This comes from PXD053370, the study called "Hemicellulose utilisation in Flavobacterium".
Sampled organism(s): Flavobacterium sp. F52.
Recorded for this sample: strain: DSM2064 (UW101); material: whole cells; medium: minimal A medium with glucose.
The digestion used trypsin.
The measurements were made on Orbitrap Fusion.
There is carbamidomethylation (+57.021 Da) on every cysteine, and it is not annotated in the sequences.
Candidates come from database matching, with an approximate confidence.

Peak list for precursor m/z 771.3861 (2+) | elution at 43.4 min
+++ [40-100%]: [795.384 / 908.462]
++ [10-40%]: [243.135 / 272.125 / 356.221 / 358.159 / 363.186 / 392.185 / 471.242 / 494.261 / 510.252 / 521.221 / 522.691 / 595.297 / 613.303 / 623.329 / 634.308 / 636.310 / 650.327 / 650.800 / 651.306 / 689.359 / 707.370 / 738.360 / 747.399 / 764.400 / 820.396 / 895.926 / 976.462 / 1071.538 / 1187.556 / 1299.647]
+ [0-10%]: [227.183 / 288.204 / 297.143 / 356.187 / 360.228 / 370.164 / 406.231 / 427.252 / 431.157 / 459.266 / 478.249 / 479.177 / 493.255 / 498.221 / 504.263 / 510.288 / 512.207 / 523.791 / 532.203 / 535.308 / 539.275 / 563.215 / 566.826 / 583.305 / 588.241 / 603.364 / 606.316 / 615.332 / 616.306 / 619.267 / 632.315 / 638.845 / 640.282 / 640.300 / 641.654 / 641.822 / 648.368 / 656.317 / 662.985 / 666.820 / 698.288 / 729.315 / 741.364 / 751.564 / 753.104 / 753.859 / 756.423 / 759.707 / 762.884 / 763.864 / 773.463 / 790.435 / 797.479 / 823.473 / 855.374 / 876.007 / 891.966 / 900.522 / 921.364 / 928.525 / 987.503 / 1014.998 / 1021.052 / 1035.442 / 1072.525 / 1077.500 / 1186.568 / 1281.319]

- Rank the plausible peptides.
  1) IELDYLGDIFESK, very high, 99%

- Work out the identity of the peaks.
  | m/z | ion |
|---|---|
| 243.135 | b2 |
| 356.221 | b3 |
| 358.159 | int. ELD |
| 363.186 | y3 |
| 471.242 | b4 |
| 510.252 | y4 |
| 521.221 | int. ELDY |
| 606.316 | y5-NH3 |
| 616.306 | b5-H2O |
| 623.329 | y5 |
| 634.308 | b5 |
| 641.822 | y11-NH3 2+ |
| 650.327 | y11 2+ |
| 738.360 | y6 |
| 747.399 | b6 |
| 762.884 | precursor-NH3 2+ |
| 795.384 | y7 |
| 908.462 | y8 |
| 1071.538 | y9 |
| 1186.568 | y10 |
| 1299.647 | y11 |

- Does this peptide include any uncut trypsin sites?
  It has none.

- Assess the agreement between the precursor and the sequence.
  Calculation gives m/z 771.3903, hence an error of -5.5 ppm.

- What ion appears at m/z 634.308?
  m/z 634.308 is due to b5, that is, the first 5 residues (IELDY), charge 1+.

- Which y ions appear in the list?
  y3, y4, y5, y6, y7, y8, y9, y10 and y11.